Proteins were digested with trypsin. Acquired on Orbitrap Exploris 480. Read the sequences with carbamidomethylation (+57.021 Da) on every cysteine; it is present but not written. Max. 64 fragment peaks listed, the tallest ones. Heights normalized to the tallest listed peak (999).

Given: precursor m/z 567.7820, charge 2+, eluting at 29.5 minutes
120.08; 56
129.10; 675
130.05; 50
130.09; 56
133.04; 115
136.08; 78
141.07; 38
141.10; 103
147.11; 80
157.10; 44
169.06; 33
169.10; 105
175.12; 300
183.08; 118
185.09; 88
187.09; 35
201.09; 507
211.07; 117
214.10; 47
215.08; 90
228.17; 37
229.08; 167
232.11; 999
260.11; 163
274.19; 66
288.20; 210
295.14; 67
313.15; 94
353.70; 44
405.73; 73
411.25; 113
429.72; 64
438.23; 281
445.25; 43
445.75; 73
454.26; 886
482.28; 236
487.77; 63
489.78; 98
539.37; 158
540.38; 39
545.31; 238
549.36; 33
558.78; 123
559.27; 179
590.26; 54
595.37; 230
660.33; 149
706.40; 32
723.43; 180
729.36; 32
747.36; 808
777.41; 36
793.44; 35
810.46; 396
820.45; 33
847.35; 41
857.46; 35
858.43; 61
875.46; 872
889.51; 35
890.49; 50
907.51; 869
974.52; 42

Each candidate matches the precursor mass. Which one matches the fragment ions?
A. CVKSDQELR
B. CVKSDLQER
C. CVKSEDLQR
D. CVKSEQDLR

Choose A, CVKSDQELR. Ion types: b and y; matched: 12 for A, 10 for B, 8 for C and 10 for D.

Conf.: confident
Matched peaks: 232.11: a2 | 875.46: y7 | 747.36: y6 | 175.12: y1 | 438.23: y7++ | 545.31: y4 | 288.20: y2 | 559.27: precursor-NH3++ | 260.11: b2 | 660.33: y5 | 558.78: precursor-H2O++ | 133.04: a1 | 429.72: y7-NH3++ | 487.77: y8++ | 858.43: y7-NH3 | 590.26: b5 | 974.52: y8 | 847.35: b7 | 228.17: int VK | 857.46: y7-H2O | 729.36: y6-H2O